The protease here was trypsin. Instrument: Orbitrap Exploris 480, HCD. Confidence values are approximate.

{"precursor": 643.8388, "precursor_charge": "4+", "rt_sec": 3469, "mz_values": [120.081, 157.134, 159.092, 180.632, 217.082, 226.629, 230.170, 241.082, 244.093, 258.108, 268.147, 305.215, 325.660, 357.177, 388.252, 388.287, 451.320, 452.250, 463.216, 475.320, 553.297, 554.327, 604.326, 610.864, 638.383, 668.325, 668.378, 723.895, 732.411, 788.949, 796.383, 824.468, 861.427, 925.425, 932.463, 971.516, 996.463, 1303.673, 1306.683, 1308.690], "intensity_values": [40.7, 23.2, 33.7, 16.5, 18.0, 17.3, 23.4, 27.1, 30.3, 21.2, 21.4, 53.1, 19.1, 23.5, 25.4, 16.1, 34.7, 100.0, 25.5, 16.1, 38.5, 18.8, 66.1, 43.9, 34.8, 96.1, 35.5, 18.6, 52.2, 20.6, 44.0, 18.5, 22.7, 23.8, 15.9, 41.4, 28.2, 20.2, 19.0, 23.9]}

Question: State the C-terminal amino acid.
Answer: Lysine, i.e. K.

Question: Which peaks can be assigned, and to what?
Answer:
m/z 451.32: y1
m/z 554.33: y5^2+
m/z 610.86: y6^2+
m/z 668.38: y7^2+
m/z 732.41: y8^2+
m/z 788.95: y9^2+
m/z 824.47: y10^2+
m/z 452.25: b1
m/z 553.30: b2
m/z 668.33: b3
m/z 796.38: b4
m/z 925.43: b5
m/z 996.46: b6
m/z 723.90: y8-NH3^2+
m/z 604.33: b3-CH4SO
m/z 861.43: b5-CH4SO
m/z 932.46: b6-CH4SO
m/z 217.08: internal TD
m/z 244.09: internal DQ
m/z 258.11: internal QE
m/z 357.18: internal IQD
m/z 159.09: immonium W
m/z 305.22: whole tag

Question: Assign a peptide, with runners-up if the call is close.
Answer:
- [TMTpro]-M[Oxidation]TDQEAIQDLWQWRK[TMTpro] [very high]

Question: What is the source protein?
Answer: Nucleophosmin (NPM1, P06748), residues 278 to 292.

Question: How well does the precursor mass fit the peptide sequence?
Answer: The error is -5.4 ppm, given a calculated m/z of 643.8423.

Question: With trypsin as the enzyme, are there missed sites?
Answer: No cut occurred after R14, so the count is 1.